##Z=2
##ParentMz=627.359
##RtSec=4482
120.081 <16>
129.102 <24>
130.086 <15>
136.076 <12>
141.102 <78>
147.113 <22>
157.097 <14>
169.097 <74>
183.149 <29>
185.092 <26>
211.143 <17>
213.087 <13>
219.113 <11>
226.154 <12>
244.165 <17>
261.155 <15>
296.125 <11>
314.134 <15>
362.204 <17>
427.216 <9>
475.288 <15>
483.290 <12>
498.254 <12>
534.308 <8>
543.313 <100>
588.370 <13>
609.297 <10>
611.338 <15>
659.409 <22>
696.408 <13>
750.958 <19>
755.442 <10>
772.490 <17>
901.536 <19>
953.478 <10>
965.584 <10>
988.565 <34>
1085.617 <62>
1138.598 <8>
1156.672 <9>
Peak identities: y1 +K = 147.113 | y2 +N = 261.155 | y3 +T = 362.204 | y4 +L = 475.288 | y5 +L = 588.370 | y6 +A = 659.409 | y7 +L = 772.490 | y8 +E = 901.536 | y9 +S = 988.565 | y10 +P = 1085.617 | y10^2+ = 543.313 | b2 +PA = 169.097 | y1-H2O = 129.102 | y1-NH3 = 130.086 | y10-H2O^2+ = 534.308 | a2 = 141.102 | internal PS-CO = 157.097 | internal PS = 185.092 | internal PSE-H2O = 296.125 | internal PSE = 314.134 | internal PSEL = 427.216 | internal PSELA = 498.254 | internal PSELAL = 611.338
Top hit: PAPSELALLTNK - firm, 99%
PTMs: none; Calculated monoisotopic mass: 1252.7027 Da; Explained intensity: 74%; Bond coverage: 10 of 11; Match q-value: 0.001; Residues the ladder does not order: P1-A2

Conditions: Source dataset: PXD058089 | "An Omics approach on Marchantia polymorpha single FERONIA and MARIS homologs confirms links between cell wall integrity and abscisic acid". The analysed material came from Marchantia polymorpha. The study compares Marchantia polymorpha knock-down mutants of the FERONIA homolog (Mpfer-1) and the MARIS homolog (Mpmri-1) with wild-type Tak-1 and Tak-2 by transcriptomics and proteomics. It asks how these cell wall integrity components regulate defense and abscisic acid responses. Conditions of this sample: run type: fraction series; material: thallus with rhizoids; pooled conditions: Tak-1, Tak-2, Mpfer-1, Mpmri-1; extract: strong cation exchange fractionation; fraction: SCX fraction 5. The proteins underwent trypsin digestion. Data were collected with HCD fragmentation on Q Exactive Plus.